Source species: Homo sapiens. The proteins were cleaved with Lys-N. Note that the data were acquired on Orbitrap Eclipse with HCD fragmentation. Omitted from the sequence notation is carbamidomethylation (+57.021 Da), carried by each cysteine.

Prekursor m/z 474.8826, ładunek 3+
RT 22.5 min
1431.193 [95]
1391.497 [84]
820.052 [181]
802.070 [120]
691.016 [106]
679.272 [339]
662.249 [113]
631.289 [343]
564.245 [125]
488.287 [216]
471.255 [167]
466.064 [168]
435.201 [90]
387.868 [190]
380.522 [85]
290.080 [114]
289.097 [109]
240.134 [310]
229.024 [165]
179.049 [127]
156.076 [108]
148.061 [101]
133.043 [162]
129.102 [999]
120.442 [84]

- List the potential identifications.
  KVAGDCLDEKQC
How sure: confident, 99%

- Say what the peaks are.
  y1 = 179.049, y3 = 435.201, y4 = 564.245, y5 = 679.272, b5 = 471.255, b6 = 631.289, y2-H2O = 289.097, y2-NH3 = 290.080, y5-NH3 = 662.249, imm C(cam) = 133.043

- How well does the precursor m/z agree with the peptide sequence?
  Computed m/z 474.8832, giving -1.4 ppm error.

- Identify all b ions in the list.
  b5 and b6.